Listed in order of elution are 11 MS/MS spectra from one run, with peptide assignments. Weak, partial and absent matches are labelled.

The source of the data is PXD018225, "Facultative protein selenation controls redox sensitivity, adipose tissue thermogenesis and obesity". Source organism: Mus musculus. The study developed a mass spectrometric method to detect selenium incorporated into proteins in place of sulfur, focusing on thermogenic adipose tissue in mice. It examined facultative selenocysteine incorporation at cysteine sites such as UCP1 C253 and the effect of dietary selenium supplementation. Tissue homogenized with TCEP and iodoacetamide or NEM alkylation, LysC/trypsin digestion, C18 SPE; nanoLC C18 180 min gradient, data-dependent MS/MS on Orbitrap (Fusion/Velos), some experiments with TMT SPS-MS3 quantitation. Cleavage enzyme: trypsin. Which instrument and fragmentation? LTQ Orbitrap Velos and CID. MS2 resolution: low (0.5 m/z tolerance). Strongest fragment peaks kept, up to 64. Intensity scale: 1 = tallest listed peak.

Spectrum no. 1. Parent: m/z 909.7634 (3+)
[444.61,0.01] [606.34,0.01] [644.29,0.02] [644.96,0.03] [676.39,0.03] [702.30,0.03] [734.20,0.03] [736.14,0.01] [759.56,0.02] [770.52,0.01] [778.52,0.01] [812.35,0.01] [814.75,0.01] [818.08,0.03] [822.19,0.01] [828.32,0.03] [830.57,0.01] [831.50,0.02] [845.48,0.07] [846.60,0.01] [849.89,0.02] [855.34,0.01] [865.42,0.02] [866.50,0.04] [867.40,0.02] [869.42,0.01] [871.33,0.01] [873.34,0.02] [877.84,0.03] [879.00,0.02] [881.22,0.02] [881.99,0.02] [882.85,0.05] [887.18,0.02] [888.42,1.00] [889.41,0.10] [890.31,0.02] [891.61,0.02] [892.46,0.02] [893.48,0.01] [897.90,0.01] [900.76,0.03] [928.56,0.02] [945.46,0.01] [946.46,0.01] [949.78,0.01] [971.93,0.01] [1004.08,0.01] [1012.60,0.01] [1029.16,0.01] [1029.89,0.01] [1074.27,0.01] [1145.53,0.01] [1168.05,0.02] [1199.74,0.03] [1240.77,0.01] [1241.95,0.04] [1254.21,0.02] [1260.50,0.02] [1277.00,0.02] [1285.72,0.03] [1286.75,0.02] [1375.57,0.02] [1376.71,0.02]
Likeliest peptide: (+229.16)-VYNPQNAEDDM(+15.99)IEMEEERLR via the M+1 peak
Posterior probability: 80%
Other possibilities: (+229.16)-VYNPQNAEDDMIEM(+15.99)EEERLR via the M+1 peak (5%)
Positional isomers that this scan does not fully resolve.
Matched peaks, assuming the first:
676.39  y10^2
702.30  y5
1199.74  y19^2
1260.50  b9
1375.57  b10
1376.71  b10 M+1

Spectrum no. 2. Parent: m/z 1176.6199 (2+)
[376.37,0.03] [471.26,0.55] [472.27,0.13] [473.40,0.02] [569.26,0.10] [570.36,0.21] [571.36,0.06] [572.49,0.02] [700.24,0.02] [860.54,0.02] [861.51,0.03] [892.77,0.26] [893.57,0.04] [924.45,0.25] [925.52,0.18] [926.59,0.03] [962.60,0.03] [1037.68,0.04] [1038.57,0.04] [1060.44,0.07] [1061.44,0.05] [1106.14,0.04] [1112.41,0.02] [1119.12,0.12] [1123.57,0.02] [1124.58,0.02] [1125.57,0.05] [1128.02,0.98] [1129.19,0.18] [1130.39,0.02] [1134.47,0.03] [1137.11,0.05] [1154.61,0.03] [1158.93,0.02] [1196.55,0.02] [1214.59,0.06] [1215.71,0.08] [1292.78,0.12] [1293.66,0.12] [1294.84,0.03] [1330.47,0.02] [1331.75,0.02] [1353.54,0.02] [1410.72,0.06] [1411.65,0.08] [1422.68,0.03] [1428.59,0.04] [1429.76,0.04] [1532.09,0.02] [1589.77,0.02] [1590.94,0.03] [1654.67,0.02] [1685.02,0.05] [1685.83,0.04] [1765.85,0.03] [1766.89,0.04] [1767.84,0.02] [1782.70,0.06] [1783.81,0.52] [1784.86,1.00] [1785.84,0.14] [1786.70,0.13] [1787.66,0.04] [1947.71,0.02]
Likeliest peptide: (+229.16)-S(+79.97)ATPPPAEPASLPQEPPK(+229.16)
Posterior probability: 55%
Other possibilities: (+229.16)-SAT(+79.97)PPPAEPASLPQEPPK(+229.16) (40%)
Positional isomers that this scan does not fully resolve.
Matched peaks, assuming the first:
376.37  y1
471.26  b3-H3PO4
472.27  b3-H3PO4 M+1
569.26  b3
570.36  y3
571.36  y3 M+1
860.54  b6
892.77  y15^2
924.45  y6
925.52  y6 M+1
962.60  b8-H3PO4
1037.68  y7
1060.44  b8
1061.44  b8 M+1
1124.58  y8
1128.02  p-H3PO4^2
1292.78  y10
1293.66  y10 M+1
1330.47  b12-H3PO4
1410.72  b12-H2O
1411.65  b12-NH3
1428.59  b12
1685.02  b15-H3PO4
1685.83  b15-H3PO4 M+1
1766.89  y15-NH3
1767.84  y15-NH3 M+1
1782.70  b15
1783.81  y15

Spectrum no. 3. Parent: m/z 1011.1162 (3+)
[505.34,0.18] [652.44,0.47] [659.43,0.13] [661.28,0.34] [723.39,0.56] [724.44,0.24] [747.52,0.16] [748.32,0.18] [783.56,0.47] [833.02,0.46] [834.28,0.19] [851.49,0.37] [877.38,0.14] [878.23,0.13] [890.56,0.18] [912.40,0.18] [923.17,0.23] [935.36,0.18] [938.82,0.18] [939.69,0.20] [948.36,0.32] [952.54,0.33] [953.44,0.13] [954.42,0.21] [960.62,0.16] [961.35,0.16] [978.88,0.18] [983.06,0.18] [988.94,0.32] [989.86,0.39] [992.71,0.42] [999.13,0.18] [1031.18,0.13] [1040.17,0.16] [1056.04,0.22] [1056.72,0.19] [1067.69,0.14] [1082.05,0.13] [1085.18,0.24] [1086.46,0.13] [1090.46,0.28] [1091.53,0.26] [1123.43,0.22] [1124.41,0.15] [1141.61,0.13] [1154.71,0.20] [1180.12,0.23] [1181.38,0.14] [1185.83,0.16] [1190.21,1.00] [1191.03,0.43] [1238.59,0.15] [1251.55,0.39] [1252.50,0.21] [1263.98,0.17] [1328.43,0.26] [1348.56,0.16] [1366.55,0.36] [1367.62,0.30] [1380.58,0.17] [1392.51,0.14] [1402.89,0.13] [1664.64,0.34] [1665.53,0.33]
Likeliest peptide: (+229.16)-NADMSEDMQQDAVDC(+125.05)ATQAM(+15.99)EK(+229.16) via the M+1 peak
Posterior probability: 98%
Matched peaks:
505.34  y2
652.44  y3
661.28  b4
723.39  y4
724.44  y4 M+1
748.32  b5
783.56  b12^2
833.02  b13^2
851.49  y5
877.38  b6
890.56  y13^2 or b14^2
952.54  y6
953.44  y6 M+1
954.42  y14^2
1031.18  b16-H2O^2
1040.17  b16^2
1090.46  b17^2
1123.43  b8
1124.41  b8 M+1
1154.71  b18^2
1185.83  y18^2
1190.21  b19^2
1251.55  y8 or b9
1263.98  b20^2
1328.43  b21^2
1348.56  y9-H2O
1366.55  y9
1367.62  y9 M+1
1664.64  b13
1665.53  b13 M+1

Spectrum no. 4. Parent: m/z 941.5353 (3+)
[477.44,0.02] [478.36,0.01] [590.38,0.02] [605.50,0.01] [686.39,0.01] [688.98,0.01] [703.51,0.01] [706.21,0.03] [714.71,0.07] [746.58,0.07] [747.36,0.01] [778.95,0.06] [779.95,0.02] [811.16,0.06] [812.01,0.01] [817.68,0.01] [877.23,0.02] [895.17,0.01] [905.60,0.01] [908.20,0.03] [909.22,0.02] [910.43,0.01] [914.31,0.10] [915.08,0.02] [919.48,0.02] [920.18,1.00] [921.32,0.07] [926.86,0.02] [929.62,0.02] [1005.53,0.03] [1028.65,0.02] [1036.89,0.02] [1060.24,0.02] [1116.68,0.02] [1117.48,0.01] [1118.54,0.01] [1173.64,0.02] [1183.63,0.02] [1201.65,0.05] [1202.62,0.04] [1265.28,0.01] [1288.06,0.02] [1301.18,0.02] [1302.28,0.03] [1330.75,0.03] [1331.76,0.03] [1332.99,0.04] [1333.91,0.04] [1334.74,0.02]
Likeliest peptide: (+229.16)-NLQTWM(+15.99)K(+229.16)DEPVSTNLLTK(+229.16) via the M+1 peak
Posterior probability: 98%
Matched peaks:
811.16  b9^2
1005.53  y7
1201.65  y9
1202.62  y9 M+1
1330.75  y10
1331.76  y10 M+1

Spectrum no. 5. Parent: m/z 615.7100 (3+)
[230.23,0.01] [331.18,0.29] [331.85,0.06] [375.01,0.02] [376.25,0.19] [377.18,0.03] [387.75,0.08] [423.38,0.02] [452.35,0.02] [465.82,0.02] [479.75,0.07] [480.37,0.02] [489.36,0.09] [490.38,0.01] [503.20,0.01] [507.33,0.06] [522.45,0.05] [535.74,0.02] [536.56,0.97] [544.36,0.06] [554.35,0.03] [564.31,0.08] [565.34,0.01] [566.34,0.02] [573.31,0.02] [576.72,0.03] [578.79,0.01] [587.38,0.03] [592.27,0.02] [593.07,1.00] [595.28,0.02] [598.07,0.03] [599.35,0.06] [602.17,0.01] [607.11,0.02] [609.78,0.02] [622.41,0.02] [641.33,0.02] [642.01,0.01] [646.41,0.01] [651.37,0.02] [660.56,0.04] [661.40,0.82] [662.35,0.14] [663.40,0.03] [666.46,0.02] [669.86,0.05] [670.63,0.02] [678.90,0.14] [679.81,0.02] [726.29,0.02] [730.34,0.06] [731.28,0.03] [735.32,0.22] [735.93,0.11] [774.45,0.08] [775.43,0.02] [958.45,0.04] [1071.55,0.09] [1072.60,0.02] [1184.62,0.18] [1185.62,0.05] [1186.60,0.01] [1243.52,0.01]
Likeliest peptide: (+229.16)-GPP(+15.99)GPPPLILPGMK(+229.16)
Posterior probability: 70%
Matched peaks:
331.18  y4^2
376.25  y1
377.18  y1 M+1
387.75  y5^2
479.75  b8^2
489.36  y2-H2O
490.38  y2-H2O M+1
507.33  y2
536.56  b9^2
554.35  b4
564.31  y3
565.34  y3 M+1
593.07  b10^2
598.07  y9^2
609.78  p-H2O^3
661.40  y4
662.35  y4 M+1
669.86  b12^2
726.29  b13-H2O^2
730.34  b6-H2O
731.28  b6-H2O M+1
735.32  b13^2
774.45  y5
775.43  y5 M+1
958.45  b8
1071.55  b9
1072.60  b9 M+1
1184.62  b10
1185.62  b10 M+1

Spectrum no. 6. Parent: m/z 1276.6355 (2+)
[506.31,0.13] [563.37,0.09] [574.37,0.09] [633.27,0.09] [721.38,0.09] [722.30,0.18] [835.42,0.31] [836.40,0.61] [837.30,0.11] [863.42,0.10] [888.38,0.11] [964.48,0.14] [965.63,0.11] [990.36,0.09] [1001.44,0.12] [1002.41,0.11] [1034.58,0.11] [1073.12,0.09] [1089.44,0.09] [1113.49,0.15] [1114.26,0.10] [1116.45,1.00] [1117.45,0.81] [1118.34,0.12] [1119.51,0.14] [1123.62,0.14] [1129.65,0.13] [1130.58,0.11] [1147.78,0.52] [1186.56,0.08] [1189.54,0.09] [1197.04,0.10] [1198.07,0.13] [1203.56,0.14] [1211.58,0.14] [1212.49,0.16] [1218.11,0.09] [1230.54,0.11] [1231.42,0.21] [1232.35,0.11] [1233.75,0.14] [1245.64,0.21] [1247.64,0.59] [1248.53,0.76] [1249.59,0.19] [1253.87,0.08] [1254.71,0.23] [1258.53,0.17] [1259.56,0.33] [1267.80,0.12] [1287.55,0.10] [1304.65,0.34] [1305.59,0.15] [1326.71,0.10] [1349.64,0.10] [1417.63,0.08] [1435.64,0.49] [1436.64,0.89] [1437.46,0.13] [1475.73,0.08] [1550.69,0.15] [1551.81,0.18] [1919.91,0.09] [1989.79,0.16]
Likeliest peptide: (+229.16)-FEGPC(+125.05)IDSTPWTTEEQK(+229.16) via the M+1 peak
Posterior probability: 99%
Matched peaks:
506.31  b2
563.37  b3
633.27  y3
863.42  y5
888.38  b5
964.48  y6
1001.44  b6
1116.45  b7
1117.45  b7 M+1
1203.56  b8
1230.54  y8-NH3
1247.64  y8
1304.65  b9
1305.59  b9 M+1
1417.63  y10-H2O
1435.64  y10
1550.69  y11
1551.81  y11 M+1

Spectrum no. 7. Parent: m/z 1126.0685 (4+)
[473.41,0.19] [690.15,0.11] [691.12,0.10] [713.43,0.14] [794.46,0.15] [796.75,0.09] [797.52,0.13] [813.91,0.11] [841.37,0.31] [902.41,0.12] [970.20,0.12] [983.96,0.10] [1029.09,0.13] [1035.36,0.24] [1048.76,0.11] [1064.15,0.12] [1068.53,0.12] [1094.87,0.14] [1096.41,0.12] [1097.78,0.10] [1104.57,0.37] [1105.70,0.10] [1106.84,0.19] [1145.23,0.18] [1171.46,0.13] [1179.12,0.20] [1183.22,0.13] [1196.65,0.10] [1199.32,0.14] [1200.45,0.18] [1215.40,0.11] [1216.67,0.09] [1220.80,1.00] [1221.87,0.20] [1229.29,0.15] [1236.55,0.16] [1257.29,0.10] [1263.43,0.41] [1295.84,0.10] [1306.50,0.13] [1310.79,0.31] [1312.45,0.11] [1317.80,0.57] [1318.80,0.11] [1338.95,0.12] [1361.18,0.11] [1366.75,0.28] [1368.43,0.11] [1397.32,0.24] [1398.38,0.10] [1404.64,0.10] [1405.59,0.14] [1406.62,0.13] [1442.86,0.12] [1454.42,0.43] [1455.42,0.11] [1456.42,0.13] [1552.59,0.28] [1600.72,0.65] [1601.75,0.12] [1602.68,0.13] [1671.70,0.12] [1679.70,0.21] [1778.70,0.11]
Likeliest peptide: (+229.16)-HNDVVPTMAQGVLEYK(+229.16)DTYGDDPVSNQNIQYFLDR via the M+1 peak
Posterior probability: 98%
Matched peaks:
713.43  y5
794.46  b5
796.75  b13^2
797.52  y13^2
841.37  y6
1035.36  b24^3 or y24-H2O^3
1068.53  y8
1145.23  b27^3
1179.12  b17^2
1183.22  b28^3
1196.65  y9
1229.29  b18^2
1236.55  y30^3
1263.43  b30^3
1310.79  y10 or b19^2
1317.80  b31^3
1404.64  b33^3
1442.86  b34^3
1454.42  b22^2

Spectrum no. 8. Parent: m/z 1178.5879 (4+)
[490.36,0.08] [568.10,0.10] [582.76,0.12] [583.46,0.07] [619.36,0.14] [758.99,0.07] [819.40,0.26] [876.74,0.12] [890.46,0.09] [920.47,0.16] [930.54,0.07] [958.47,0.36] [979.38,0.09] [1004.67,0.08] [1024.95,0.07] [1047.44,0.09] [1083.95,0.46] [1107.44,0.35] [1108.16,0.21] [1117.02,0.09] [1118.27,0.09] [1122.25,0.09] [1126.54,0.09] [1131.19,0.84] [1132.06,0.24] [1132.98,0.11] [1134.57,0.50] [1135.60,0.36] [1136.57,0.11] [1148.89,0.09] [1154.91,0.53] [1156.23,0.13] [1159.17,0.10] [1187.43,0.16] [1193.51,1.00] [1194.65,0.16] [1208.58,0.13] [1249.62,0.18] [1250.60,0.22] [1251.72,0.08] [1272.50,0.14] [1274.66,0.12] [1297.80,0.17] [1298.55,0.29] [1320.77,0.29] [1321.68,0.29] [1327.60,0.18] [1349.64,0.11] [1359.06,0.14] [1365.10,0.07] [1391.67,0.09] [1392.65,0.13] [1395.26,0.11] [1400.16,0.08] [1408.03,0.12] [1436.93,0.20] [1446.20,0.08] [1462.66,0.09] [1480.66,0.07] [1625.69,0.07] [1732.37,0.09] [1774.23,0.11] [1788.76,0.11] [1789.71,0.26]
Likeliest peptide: (+229.16)-GGELPLRPDFFGPSQEHSAYQTIDSSSDAAADPFASLENK(+229.16) via the M+1 peak
Posterior probability: 85%
Matched peaks:
490.36  y2
582.76  b9^2
619.36  y3
819.40  y5
890.46  y6
958.47  b24^3
1004.67  y26^3
1024.95  y18-H2O^2
1047.44  b17^2
1107.44  b29^3
1126.54  b19^2
1131.19  b30^3
1134.57  y8
1135.60  y8 M+1
1154.91  b31^3
1208.58  b20^2
1249.62  y9
1272.50  b21^2
1320.77  y10
1321.68  y10 M+1
1391.67  y11
1436.93  b24^2
1462.66  y12
1480.66  b25^2
1774.23  y31^2
1788.76  b32^2

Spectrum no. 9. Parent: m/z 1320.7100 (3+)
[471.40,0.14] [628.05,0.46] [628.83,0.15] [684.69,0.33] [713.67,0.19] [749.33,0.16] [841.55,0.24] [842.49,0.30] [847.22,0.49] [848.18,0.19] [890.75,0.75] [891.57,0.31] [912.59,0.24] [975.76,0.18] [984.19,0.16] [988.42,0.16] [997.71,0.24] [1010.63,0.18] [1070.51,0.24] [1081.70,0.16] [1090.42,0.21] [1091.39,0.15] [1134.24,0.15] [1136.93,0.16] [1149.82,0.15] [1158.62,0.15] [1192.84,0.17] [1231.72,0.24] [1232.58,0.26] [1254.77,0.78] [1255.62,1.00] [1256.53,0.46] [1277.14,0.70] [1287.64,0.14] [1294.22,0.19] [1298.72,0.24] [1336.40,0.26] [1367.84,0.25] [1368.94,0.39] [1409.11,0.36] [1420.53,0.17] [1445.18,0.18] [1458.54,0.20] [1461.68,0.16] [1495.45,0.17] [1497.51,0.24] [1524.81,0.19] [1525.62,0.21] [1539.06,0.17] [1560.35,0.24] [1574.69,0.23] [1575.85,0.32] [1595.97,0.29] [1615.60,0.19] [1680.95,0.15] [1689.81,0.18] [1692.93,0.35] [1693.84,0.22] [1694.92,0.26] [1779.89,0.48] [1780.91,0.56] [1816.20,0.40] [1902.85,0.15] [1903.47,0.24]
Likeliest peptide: (+229.16)-VAAELQAGTC(+125.05)YIN(+0.98)NYNVSPVELPFGGYK(+229.16)K(+229.16) via the M+1 peak
Posterior probability: 50%
Other possibilities: (+229.16)-VAAELQAGTC(+125.05)YINNYN(+0.98)VSPVELPFGGYK(+229.16)K(+229.16) via the M+1 peak (20%); (+229.16)-VAAELQAGTC(+125.05)YINN(+0.98)YNVSPVELPFGGYK(+229.16)K(+229.16) via the M+1 peak (15%)
Matched peaks, assuming the first:
471.40  b3
628.05  y7^2
684.69  y8^2
841.55  b6
847.22  y11^2
890.75  y12^2
912.59  b7
984.19  b15^2
1010.63  y5
1070.51  b9
1081.70  b17-H2O^2
1090.42  b17^2
1134.24  b18^2
1232.58  b20^2
1254.77  y7
1287.64  b21-H2O^2
1298.72  b10
1367.84  y8
1445.18  y20^2
1461.68  b11
1574.69  b12
1595.97  y10
1689.81  b13
1692.93  y11
1693.84  y11 M+1
1779.89  y12
1780.91  y12 M+1
1816.20  y28^2

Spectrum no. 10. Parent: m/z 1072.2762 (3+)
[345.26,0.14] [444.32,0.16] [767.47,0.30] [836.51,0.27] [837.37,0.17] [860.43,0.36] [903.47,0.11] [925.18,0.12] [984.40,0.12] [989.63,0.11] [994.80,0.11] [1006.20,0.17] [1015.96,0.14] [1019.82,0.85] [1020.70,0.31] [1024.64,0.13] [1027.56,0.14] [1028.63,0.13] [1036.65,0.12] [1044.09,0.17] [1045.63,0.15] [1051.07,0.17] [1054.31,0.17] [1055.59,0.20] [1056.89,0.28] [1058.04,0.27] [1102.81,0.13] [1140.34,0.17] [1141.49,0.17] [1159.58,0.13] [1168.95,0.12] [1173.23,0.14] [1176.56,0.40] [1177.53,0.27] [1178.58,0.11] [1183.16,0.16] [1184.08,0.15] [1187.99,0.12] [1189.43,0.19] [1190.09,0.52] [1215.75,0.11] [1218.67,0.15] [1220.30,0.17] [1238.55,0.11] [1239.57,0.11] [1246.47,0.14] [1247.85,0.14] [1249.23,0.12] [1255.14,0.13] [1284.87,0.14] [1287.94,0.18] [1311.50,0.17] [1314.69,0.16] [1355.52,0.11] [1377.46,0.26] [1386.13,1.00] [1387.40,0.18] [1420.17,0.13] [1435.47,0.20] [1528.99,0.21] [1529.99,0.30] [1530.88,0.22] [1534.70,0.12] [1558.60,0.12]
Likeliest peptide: (+229.16)-DVPVGSIIC(+125.05)ITVEK(+229.16)PQDIEAFK(+229.16) via the M+1 peak
Posterior probability: 90%
Other possibilities: (+229.16)-DVPVGSIIC(+125.05)ITVEK(+229.16)PQ(+0.98)DIEAFK(+229.16) (5%)
A deamidated peptide is hard to tell from a heavier isotope of the unmodified one.
Matched peaks, assuming the first:
345.26  b1
444.32  b2
836.51  y5
837.37  y5 M+1
1019.82  b14^2
1102.81  y14^2
1159.58  y8-NH3 or y15^2
1176.56  y8
1177.53  y8 M+1
1190.09  b17^2
1215.75  y16^2
1238.55  b9
1239.57  b9 M+1
1246.47  b18^2
1287.94  y18^2
1386.13  y20^2
1420.17  b21^2
1435.47  y21^2

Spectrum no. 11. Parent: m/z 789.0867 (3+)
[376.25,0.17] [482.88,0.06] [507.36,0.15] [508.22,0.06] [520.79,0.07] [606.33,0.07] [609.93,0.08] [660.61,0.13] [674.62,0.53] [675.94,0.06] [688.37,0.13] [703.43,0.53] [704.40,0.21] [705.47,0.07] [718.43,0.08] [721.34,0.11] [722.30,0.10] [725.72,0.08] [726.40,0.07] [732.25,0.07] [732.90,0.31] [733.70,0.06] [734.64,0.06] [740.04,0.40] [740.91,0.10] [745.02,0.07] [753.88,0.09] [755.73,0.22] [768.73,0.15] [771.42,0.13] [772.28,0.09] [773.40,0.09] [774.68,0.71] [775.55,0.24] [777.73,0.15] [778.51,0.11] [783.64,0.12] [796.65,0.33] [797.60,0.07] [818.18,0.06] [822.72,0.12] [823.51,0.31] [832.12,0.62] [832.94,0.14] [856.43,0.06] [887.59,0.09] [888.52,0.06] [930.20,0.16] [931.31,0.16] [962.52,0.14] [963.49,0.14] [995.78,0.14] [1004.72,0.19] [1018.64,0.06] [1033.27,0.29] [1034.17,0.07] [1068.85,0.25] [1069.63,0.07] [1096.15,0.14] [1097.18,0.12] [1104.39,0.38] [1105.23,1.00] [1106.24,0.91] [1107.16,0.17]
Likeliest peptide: no confident match